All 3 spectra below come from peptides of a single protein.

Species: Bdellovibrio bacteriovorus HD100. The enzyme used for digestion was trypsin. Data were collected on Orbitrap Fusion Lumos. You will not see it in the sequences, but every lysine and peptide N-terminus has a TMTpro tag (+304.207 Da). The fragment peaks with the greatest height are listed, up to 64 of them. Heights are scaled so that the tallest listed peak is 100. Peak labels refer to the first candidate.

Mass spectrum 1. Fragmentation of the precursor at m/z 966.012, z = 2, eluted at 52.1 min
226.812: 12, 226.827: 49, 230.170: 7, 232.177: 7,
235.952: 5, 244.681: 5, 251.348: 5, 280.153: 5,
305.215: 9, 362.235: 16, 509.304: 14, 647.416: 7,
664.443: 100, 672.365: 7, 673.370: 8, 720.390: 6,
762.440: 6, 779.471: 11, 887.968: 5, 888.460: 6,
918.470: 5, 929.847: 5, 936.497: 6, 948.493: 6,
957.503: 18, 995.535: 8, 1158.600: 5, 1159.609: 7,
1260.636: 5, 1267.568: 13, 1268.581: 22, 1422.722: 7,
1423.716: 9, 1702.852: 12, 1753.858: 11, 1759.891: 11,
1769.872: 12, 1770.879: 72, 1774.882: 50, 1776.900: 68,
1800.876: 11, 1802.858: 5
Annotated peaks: y3 at 664.443, y4 at 779.471, y6 at 995.535, y7 at 1158.600, y9 at 1422.722, b1 at 362.235, b2 at 509.304, b3 at 672.365, b5 at 936.497, b8 at 1267.568, y3-NH3 at 647.416, y4-NH3 at 762.440, b5-H2O at 918.470, precursor-NH3(2+) at 957.503, cleaved tag at 305.215, y9 isotope at 1423.716
Ranked matches:
* GFYTYSEDGKR (confidence 99%)

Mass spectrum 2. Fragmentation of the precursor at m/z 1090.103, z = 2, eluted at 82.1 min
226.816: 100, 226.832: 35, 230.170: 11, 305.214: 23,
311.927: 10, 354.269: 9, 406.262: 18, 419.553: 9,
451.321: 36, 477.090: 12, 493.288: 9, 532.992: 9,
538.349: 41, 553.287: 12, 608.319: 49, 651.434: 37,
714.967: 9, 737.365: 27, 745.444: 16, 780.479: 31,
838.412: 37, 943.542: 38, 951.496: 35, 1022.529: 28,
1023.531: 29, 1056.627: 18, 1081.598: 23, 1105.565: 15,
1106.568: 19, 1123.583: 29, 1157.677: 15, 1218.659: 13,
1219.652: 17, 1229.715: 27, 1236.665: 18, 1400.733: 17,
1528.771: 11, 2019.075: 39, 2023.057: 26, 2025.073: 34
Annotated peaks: y1 at 451.321, y2 at 538.349, y3 at 651.434, y4 at 780.479, y5 at 943.542, y6 at 1056.627, y7 at 1157.677, b1 at 406.262, b3 at 608.319, b4 at 737.365, b5 at 838.412, b6 at 951.496, b7 at 1022.529, b8 at 1123.583, b9 at 1236.665, b11 at 1528.771, b8-H2O at 1105.565, b9-H2O at 1218.659, precursor-NH3(2+) at 1081.598, cleaved tag at 305.214, b7 isotope at 1023.531, b8-H2O isotope at 1106.568, b9-H2O isotope at 1219.652
Ranked matches:
* TSDETIATIYELSK (confidence 99%)

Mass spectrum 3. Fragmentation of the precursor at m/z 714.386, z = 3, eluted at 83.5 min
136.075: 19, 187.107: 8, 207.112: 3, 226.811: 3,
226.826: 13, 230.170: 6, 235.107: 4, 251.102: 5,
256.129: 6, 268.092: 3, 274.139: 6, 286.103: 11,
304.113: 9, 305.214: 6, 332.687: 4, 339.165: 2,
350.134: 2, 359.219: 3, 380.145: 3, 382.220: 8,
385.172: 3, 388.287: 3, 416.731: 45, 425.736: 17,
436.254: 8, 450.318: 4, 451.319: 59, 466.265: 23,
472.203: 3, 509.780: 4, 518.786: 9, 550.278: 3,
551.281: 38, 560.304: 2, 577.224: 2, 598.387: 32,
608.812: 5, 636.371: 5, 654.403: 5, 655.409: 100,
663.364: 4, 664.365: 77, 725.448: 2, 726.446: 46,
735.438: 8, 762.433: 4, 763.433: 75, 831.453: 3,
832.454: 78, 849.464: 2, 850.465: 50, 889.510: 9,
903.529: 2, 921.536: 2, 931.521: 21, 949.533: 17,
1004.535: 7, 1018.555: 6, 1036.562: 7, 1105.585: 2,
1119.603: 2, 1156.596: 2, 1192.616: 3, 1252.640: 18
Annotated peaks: y1 at 451.319, y2 at 598.387, y3 at 655.409, y4 at 726.446, y5 at 889.510, y6 at 1004.535, y7 at 1105.585, y8 at 1192.616, b1 at 436.254, b2 at 551.281, b3 at 664.365, b4 at 763.433, b5 at 850.465, b6 at 949.533, b7 at 1036.562, b9 at 1252.640, b5-H2O at 832.454, b6-H2O at 931.521, b7-H2O at 1018.555, b8-H2O at 1119.603, a3 at 636.371, a4 at 735.438, a6 at 921.536, int VS at 187.107, int YA-CO at 207.112, int YA at 235.107, int SVS-H2O at 256.129, int SVS at 274.139, int STD-H2O at 286.103, int STD at 304.113, int DYA at 350.134, int TDY at 380.145, Y immonium at 136.075, cleaved tag at 305.214
Ranked matches:
* MDLVSVSTDYAGFK (confidence 99%)

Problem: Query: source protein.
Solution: enoyl-CoA hydratase (Bd1836, Q6MM12).

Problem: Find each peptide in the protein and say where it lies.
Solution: MDLVSVSTDYAGFK (383-396), TSDETIATIYELSK (474-487), GFYTYSEDGKR (591-601).

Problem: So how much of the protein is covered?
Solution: A total of 39 of 717 residues (5%).